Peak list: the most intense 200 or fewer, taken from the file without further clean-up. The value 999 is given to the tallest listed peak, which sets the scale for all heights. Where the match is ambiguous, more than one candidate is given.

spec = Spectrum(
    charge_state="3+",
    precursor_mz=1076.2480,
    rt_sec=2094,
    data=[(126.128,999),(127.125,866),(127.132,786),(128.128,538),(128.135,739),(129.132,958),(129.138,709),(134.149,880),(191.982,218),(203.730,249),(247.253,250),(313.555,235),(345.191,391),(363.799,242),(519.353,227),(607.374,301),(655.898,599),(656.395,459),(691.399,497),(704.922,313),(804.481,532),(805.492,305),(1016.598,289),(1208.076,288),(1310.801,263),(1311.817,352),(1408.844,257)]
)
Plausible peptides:
1. [TMTpro]-GSLEITESQSADAEPPPPPK[TMTpro]PDLSR (prob. 0.60)
2. something unlisted (prob. 0.40)
Ion assignments: reporter ion (126.128) | reporter ion (127.125) | reporter ion (127.132) | reporter ion (128.128) | reporter ion (128.135) | reporter ion (129.132) | reporter ion (129.138) | reporter ion (134.149) | y8^2+ (607.374) | y9^2+ (655.898) | y9^2+ isotope (656.395) | b4 (691.399) | b5 (804.481) | b5 isotope (805.492) | y9 (1310.801)

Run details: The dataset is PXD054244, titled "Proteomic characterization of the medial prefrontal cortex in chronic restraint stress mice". The analysed material came from Mus musculus. Sample conditions: material: medial prefrontal cortex. Proteolysis: trypsin. Instrument used: Orbitrap Fusion Lumos.